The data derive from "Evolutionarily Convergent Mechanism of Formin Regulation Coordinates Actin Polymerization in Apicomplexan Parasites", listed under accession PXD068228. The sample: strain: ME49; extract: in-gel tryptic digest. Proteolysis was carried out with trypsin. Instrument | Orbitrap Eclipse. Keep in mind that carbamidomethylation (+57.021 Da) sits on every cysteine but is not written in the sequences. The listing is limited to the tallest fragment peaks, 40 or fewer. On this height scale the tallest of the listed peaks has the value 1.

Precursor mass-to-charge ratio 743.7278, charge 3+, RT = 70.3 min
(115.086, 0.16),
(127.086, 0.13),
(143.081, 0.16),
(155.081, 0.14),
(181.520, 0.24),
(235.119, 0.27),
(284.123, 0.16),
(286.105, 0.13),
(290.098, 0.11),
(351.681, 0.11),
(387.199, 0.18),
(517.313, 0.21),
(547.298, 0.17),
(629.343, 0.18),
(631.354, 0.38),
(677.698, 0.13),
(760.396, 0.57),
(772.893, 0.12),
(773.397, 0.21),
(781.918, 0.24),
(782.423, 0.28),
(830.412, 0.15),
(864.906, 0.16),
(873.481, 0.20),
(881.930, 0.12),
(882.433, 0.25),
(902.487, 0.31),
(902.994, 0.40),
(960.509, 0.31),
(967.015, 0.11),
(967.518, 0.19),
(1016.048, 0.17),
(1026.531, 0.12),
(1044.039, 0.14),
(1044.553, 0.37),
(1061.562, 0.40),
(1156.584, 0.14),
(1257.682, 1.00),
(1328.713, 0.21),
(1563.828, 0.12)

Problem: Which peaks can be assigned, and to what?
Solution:
517.313: y5
631.354: y6 +N
760.396: y7 +E
873.481: y8 +L
960.509: y9 +S
1061.562: y10 +T
1257.682: y12 +PV
629.343: y12^2+
1328.713: y13 +A
781.918: y15^2+ +PH
902.487: y18^2+ +GAL
967.015: y19^2+ +E
1044.039: y21^2+ +GP
143.081: b2 +AA
773.397: y15-17^2+
115.086: a2
127.086: internal GP-28
155.081: internal GP
235.119: internal PH
284.123: internal GPE
782.423: y15^2+ iso1
902.994: y18^2+ iso1
967.518: y19^2+ iso1

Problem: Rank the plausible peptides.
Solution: AAGPEGALPHAPVTSLENSAALR (0.99)

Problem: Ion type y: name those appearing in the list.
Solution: y5, y6, y7, y8, y9, y10, y12, y13, y15, y18, y19 and y21.

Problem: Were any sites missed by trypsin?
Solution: Zero missed sites.

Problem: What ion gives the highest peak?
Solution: At m/z 1257.682 the ion is y12, which denotes the last 12 residues (PVTSLENSAALR), charge 1+.